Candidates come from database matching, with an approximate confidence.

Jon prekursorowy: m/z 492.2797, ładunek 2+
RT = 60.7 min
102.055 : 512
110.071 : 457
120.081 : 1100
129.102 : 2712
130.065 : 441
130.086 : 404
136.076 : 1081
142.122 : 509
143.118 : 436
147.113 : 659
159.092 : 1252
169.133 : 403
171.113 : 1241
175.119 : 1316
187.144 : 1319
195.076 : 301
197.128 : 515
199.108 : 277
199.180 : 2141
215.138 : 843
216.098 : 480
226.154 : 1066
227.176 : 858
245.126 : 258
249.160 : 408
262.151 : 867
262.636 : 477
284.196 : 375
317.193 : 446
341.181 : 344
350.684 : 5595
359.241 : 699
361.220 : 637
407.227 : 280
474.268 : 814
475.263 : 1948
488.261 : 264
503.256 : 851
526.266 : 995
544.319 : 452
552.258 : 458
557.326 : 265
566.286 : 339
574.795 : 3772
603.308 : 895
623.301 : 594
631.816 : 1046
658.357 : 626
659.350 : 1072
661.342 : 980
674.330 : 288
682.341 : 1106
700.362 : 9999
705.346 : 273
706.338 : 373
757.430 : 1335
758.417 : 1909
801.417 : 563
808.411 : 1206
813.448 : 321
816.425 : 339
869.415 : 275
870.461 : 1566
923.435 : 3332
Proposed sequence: IGIPEDAIR
Certainty: almost certain, 99%
Modified residues: none; Mass error: +0.1 ppm; Explained intensity: 35%; Measured neutral mass: 982.545 Da; Residues whose order the peaks leave open: A7-I8
Peak annotations: 102.055 [imm(E)] | 143.118 [a2] | 171.113 [b2] | 175.119 [y1] | 284.196 [b3] | 350.684 [y6²⁺] | 359.241 [y3] | 407.227 [y7²⁺] | 474.268 [y4] | 603.308 [y5] | 700.362 [y6] | 813.448 [y7] | 870.461 [y8]
Another precursor seems to contribute: ITNPKDFWNVSR/3 at m/z 492.92, with 215.138 [b2] | 262.151 [y2] | 361.220 [y3] | 475.263 [y4] | 661.342 [y5] | 808.411 [y6] | 816.425 [b7] | 923.435 [y7]

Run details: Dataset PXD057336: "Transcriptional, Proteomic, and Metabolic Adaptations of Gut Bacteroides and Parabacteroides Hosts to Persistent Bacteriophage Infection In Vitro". Proteolysis was carried out with trypsin. Instrument: Orbitrap Exploris 480, HCD.